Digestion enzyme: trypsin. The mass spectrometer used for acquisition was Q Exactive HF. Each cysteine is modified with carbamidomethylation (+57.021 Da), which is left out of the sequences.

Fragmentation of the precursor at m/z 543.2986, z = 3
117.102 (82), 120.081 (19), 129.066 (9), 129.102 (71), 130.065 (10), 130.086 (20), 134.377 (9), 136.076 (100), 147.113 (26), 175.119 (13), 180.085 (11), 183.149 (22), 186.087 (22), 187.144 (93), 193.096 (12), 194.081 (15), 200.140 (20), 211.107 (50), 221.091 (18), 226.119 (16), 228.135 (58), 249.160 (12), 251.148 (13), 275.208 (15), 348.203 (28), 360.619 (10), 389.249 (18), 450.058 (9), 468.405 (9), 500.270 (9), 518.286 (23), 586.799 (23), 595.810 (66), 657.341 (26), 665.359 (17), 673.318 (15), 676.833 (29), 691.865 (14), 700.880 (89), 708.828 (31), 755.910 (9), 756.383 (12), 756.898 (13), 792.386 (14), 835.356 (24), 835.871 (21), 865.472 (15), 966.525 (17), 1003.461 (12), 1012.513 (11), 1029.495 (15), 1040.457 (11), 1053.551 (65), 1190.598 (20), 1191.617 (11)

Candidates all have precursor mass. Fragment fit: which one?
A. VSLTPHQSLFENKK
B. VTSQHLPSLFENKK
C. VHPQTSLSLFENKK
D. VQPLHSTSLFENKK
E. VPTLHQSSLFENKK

D, that is, VQPLHSTSLFENKK. For the b and y ions, the match counts are 6 for A, 6 for B, 6 for C, 12 for D and 6 for E.

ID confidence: 0.99
Interpreted peaks:
| m/z | ion |
|---|---|
| 120.081 | imm F |
| 129.102 | y1-H2O |
| 130.086 | y1-NH3 |
| 147.113 | y1 |
| 200.140 | a2 |
| 211.107 | b2-NH3 |
| 226.119 | internal-QP |
| 228.135 | b2 |
| 251.148 | internal-LH |
| 275.208 | y2 |
| 348.203 | internal-PLH |
| 389.249 | y3 |
| 518.286 | y4 |
| 586.799 | y10-H2O++ |
| 595.810 | y10++ |
| 665.359 | y5 |
| 691.865 | y12-H2O++ |
| 700.880 | y12++ |
| 755.910 | y13-H2O++ |
| 756.383 | y13-NH3++ |
| 865.472 | y7 |
| 966.525 | y8 |
| 1053.551 | y9 |
| 1190.598 | y10 |